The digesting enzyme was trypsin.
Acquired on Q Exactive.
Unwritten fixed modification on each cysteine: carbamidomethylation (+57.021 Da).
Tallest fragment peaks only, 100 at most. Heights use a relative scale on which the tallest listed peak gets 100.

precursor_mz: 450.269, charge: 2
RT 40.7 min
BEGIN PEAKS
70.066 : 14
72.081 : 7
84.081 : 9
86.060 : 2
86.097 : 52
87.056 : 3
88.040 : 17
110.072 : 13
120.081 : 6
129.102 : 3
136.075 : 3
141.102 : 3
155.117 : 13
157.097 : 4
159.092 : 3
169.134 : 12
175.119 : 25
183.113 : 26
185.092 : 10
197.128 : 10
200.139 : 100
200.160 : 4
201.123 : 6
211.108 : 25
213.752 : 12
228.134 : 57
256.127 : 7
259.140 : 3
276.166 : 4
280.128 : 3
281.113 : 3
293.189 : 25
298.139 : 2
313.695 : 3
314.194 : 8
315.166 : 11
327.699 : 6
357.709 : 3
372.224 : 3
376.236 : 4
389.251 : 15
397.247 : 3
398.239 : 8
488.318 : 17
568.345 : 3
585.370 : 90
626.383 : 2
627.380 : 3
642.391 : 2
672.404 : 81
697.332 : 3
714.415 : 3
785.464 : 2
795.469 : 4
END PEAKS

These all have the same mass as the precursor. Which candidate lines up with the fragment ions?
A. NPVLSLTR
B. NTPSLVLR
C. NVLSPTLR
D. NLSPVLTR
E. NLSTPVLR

Final answer: D, NLSPVLTR. For the b and y ions, the match counts are 3 for A, 1 for B, 2 for C, 9 for D and 6 for E.

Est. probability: 99%
Labelled peaks: 70.066: immonium P; 72.081: immonium V; 86.097: immonium L/I; 87.056: a1; 157.097: internal-SP-28; 169.134: internal-PV-28; 175.119: y1; 183.113: internal-LS-18; 185.092: internal-SP; 197.128: internal-PV; 200.139: a2; 201.123: internal-LS; 211.108: b2-17; 228.134: b2; 259.140: y2-17; 276.166: y2; 293.189: y5^2; 298.139: b3-17; 315.166: b3; 327.699: y6-18^2; 372.224: y3-17; 389.251: y3; 397.247: internal-LSPV; 488.318: y4; 568.345: y5-17; 585.370: y5; 672.404: y6